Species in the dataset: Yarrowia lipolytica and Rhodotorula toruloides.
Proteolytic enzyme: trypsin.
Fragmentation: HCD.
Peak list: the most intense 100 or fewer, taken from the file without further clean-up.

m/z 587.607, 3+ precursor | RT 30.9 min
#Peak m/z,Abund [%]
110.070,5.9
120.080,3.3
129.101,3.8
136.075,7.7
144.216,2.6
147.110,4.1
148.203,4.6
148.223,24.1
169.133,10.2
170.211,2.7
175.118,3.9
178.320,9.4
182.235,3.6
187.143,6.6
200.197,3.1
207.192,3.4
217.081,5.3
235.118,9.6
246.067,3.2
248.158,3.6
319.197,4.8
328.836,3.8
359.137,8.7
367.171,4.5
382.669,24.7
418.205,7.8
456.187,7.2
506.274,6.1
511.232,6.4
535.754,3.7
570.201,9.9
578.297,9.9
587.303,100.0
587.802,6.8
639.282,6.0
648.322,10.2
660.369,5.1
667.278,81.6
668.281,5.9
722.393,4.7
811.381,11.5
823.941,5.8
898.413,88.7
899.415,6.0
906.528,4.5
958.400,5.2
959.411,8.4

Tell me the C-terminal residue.
Lysine, written K.

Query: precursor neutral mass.
M = (m/z − 1.00728) × 3 = 1759.799 Da.

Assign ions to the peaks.
147.110 [y1] | 248.158 [y2] | 319.197 [y3] | 648.322 [y6] | 811.381 [y7] | 898.413 [y8] | 367.171 [b4] | 667.278 [b7] | 382.669 [b8++] | 129.101 [y1-H2O] | 639.282 [a7] | 110.070 [Imm-H] | 136.075 [Imm-Y] | 668.281 [b7 iso1] | 899.415 [y8 iso1]

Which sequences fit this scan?
  ASHAEGNPVSYDDVATK - 0.99